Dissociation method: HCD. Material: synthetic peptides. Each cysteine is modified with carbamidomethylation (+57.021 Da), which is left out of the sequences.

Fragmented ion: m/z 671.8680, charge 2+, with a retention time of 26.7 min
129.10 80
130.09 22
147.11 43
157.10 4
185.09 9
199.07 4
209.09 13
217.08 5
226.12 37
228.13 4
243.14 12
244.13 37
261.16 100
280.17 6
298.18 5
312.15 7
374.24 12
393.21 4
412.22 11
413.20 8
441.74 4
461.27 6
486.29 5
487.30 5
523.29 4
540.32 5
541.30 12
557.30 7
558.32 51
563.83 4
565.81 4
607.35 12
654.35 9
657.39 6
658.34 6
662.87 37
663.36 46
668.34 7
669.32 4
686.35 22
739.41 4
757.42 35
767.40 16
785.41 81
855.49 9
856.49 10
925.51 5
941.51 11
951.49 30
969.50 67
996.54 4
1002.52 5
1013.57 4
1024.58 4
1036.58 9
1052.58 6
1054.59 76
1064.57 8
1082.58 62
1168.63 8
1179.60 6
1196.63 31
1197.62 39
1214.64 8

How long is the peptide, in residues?
Its length is 12 residues.

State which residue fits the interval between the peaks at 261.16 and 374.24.
Peak-to-peak difference 113.08; matches leucine or isoleucine (L/I), residue mass 113.08.

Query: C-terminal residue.
K (lysine).

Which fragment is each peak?
147.11 = y1 +K | 261.16 = y2 +N | 374.24 = y3 +I | 461.27 = y4 +S | 558.32 = y5 +P | 1013.57 = y9 | 563.83 = y10^2 +L | 607.35 = y11^2 +S | 217.08 = b2 +ES | 557.30 = b5 +LAR | 686.35 = b6 +E | 785.41 = b7 +V | 393.21 = b7^2 | 441.74 = b8^2 +P | 969.50 = b9 +S | 1082.58 = b10 +I | 1196.63 = b11 +N | 129.10 = y1-H2O | 130.09 = y1-NH3 | 243.14 = y2-H2O | 244.13 = y2-NH3 | 541.30 = y5-NH3 | 925.51 = y8-NH3 | 996.54 = y9-NH3 | 199.07 = b2-H2O | 312.15 = b3-H2O | 668.34 = b6-H2O | 669.32 = b6-NH3 | 767.40 = b7-H2O | 951.49 = b9-H2O | 1064.57 = b10-H2O | 1179.60 = b11-NH3 | 757.42 = a7 | 941.51 = a9 | 1054.59 = a10 | 1168.63 = a11 | 662.87 = parent-H2O^2 | 663.36 = parent-NH3^2 | 157.10 = internal-PS-CO | 185.09 = internal-PS | 228.13 = internal-IN | 280.17 = internal-PSI-H2O | 298.18 = internal-PSI | 412.22 = internal-PSIN | 413.20 = internal-EVPS

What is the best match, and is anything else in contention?
ESLAREVPSINK (99%)

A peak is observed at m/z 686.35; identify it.
m/z 686.35 is labelled b6, which refers to the first 6 residues (ESLARE), charge 1+.